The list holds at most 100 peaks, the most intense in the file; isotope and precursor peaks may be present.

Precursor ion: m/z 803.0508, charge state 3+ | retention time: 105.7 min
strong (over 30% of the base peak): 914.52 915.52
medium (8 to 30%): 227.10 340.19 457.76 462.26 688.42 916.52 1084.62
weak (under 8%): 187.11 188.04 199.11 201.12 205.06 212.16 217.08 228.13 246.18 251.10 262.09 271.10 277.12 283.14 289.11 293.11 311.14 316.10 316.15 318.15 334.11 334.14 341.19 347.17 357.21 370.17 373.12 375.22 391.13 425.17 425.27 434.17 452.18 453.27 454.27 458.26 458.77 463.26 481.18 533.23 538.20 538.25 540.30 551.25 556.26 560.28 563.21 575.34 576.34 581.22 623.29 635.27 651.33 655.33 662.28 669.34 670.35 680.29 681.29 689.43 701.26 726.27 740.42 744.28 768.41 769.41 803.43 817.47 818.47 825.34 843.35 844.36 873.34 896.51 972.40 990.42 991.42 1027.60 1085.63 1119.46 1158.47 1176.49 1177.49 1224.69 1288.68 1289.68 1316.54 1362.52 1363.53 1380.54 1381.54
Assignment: none found

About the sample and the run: Proteolytic enzyme: trypsin. Instrument used: Q Exactive HF. Fragmentation used: HCD.